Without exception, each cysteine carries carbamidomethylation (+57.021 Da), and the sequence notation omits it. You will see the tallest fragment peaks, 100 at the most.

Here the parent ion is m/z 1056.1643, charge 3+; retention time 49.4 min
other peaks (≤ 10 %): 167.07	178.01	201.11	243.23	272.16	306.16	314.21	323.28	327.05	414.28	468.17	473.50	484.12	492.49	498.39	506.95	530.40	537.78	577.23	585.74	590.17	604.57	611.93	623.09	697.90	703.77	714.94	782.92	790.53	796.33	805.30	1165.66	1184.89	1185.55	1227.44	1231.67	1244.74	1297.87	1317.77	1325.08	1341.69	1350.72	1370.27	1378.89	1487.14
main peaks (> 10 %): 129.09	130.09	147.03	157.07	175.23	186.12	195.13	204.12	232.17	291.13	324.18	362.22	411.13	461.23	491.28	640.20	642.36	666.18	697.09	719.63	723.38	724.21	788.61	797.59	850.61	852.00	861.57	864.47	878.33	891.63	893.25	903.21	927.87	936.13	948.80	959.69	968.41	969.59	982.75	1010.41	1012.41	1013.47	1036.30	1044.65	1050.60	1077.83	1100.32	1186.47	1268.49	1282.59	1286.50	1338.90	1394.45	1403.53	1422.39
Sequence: GHESGQTVGDHTRPFDDRDELAAALEASGK
Probability correct: 0.99
Modifications: none; Elemental formula: C131H204N42O50; Monoisotopic mass: 3165.4711 Da; Precursor mass error: -0.0 ppm; Intensity explained: 33%; Organism: Mycolicibacterium smegmatis; Precursor neutral mass: 3165.471 Da
Explained peaks: 147.03 -> y1 | 204.12 -> y2 | 291.13 -> y3 | 362.22 -> y4 | 491.28 -> y5 | 666.18 -> y13++ | 723.38 -> y14++ | 903.21 -> y17++ | 1100.32 -> y20++ | 1186.47 -> y22++ | 1286.50 -> y24++ | 1378.89 -> y26++ | 1422.39 -> y27++ | 948.80 -> y27+++ | 195.13 -> b2 | 324.18 -> b3 | 411.13 -> b4 | 468.17 -> b5 | 796.33 -> b8 | 968.41 -> b10 | 861.57 -> b16++ | 1338.90 -> b25++ | 959.69 -> b27+++ | 129.09 -> y1-H2O | 186.12 -> y2-H2O | 306.16 -> b3-H2O | 167.07 -> a2

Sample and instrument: The sample was prepared from Mycolicibacterium smegmatis. The protease used was trypsin. Spectra were acquired on Orbitrap Fusion. Expect fragment mass errors of up to 0.5 m/z.